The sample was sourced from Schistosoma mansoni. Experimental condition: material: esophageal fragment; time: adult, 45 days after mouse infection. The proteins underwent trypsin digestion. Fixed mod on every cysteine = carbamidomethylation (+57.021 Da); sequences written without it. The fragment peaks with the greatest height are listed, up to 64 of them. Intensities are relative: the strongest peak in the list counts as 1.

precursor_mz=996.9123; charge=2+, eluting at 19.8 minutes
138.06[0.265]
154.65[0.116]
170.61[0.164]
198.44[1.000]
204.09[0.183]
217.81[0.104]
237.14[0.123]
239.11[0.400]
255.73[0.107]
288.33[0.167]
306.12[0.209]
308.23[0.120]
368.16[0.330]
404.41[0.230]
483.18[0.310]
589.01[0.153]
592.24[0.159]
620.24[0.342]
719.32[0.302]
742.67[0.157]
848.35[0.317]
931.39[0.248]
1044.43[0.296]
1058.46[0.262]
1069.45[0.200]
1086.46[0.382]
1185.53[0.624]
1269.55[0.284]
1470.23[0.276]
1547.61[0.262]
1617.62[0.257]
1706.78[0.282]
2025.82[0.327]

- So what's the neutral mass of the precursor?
  Multiplying (m/z − 1.00728) by 2 gives a neutral mass of 1991.810 Da.

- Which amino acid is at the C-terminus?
  D = aspartate.

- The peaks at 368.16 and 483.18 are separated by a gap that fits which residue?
  Observed 115.02, residue mass 115.03, matched to aspartate (D).

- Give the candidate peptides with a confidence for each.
  HTEDHVETHVENGSTADD, very high, 99%

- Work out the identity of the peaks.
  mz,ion
1185.53,b10
239.11,b2
1086.46,b9
620.24,b5
368.16,b3
848.35,b7
483.18,b4
719.32,b6
1044.43,y10
1058.46,a9
931.39,b8-H2O